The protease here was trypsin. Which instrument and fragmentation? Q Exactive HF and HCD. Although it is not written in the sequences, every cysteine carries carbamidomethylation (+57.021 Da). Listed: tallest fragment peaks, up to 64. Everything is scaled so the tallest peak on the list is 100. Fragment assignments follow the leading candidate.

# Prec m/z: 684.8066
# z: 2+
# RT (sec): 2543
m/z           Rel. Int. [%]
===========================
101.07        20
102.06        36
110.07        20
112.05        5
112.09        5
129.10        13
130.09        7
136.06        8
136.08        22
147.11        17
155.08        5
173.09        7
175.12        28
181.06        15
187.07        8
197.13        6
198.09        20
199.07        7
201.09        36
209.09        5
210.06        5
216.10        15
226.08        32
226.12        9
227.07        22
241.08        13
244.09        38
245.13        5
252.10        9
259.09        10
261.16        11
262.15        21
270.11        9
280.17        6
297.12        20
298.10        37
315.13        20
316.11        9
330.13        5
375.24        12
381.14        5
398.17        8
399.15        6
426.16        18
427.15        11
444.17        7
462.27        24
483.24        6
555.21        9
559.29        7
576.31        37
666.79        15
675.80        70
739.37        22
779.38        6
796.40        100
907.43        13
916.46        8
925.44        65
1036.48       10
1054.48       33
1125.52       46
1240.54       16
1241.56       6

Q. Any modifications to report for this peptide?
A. No, none.

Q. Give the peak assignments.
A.
175.12 y(1)
262.15 y(2)
375.24 y(3)
462.27 y(4)
576.31 y(5)
739.37 y(6)
796.40 y(7)
925.44 y(8)
1054.48 y(9)
1125.52 y(10)
1240.54 y(11)
244.09 b(2)
315.13 b(3)
444.17 b(4)
245.13 y(2)-NH3
559.29 y(5)-NH3
907.43 y(8)-H2O
1036.48 y(9)-H2O
226.08 b(2)-H2O
227.07 b(2)-NH3
297.12 b(3)-H2O
298.10 b(3)-NH3
426.16 b(4)-H2O
427.15 b(4)-NH3
555.21 b(5)-H2O
101.07 a(1)
216.10 a(2)
675.80 parent-H2O++
173.09 int(AE-CO)
187.07 int(DA)
201.09 int(AE)
241.08 int(EE-H2O)
259.09 int(EE)
316.11 int(DAE)
330.13 int(AEE)
102.06 imm(E)
112.09 imm(R-NH3)
136.08 imm(Y)

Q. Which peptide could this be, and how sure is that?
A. QDAEEGYNSLSR
P(correct): 99%

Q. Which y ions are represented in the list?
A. y1, y2, y3, y4, y5, y6, y7, y8, y9, y10 and y11.

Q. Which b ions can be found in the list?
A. b2, b3 and b4.